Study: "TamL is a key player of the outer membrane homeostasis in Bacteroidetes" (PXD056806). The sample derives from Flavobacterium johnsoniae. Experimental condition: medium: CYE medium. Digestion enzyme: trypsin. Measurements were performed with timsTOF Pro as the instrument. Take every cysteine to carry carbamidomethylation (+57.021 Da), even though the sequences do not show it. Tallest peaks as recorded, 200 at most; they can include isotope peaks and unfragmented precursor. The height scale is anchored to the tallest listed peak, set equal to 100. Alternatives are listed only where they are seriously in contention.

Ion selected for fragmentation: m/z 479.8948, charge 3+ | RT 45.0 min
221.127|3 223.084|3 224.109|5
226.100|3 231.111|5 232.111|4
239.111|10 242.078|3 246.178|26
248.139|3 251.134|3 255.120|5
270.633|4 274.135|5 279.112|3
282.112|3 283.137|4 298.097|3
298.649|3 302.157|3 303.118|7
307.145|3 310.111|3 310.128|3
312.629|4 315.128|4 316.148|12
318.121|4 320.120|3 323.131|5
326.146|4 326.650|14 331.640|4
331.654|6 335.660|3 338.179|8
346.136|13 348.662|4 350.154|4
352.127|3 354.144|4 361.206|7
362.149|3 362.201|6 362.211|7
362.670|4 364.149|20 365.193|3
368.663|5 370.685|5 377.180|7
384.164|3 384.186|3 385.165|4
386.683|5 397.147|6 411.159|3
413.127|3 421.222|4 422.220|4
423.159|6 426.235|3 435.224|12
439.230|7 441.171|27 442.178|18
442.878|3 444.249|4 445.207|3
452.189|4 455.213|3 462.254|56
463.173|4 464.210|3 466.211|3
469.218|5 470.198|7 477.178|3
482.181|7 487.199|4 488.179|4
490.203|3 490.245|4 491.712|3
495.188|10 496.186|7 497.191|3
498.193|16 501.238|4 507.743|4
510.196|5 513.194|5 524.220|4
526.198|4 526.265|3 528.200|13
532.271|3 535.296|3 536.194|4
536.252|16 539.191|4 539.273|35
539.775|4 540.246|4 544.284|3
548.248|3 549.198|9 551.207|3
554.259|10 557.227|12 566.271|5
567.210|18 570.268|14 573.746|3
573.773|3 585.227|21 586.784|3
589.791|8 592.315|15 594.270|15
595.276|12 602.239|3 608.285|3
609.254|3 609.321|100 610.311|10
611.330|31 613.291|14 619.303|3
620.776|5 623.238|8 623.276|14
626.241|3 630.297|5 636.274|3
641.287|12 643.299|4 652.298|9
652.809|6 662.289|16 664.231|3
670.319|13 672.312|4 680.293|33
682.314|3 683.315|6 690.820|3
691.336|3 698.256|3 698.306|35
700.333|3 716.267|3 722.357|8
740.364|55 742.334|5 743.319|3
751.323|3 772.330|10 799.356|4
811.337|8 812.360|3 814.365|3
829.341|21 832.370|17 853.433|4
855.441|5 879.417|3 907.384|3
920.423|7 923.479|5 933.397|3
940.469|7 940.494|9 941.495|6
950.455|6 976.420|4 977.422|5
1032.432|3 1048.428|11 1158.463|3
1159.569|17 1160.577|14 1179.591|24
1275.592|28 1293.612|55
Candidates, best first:
1) GSDTHSLMFTDVK: confident
PTMs: none; Calculated mass: 1436.6606 Da; Precursor mass error: +1.4 ppm; Matched intensity: 46%; Bond coverage: 11 of 12; Protein match: Cyclohex-1-ene-1-carbonyl-CoA dehydrogenase (SAMN05444388_103441, A0A1M5LF86); Location: 206-218; Taxon: Flavobacterium johnsoniae; Precursor neutral mass: 1436.663 Da
Ions assigned:
ion	m/z
internal-TH	239.111
b3-H2O	242.078
y2	246.178
internal-MF	279.112
internal-TDV	316.148
internal-THS	326.146
internal-HSL	338.179
internal-FTD-H2O	346.136
y3	361.206
internal-FTD	364.149
y6++	370.685
internal-THSL	439.230
internal-SDTH	441.171
y4-H2O	444.249
y4	462.254
internal-HSLM	469.218
a5	470.198
internal-MFTD	495.188
b5	498.193
y9++	539.273
y9++ M+1	539.775
a6	557.227
b6-H2O	567.210
b6	585.227
y10++	589.791
y5	609.321
b7-H2O	680.293
y12-NH3++	682.314
y12++	690.820
b7	698.306
y6-H2O	722.357
y6	740.364
b8-H2O	811.337
b8	829.341
y7	853.433
y8	940.469
b9	976.420
y11-H2O	1275.592
y11	1293.612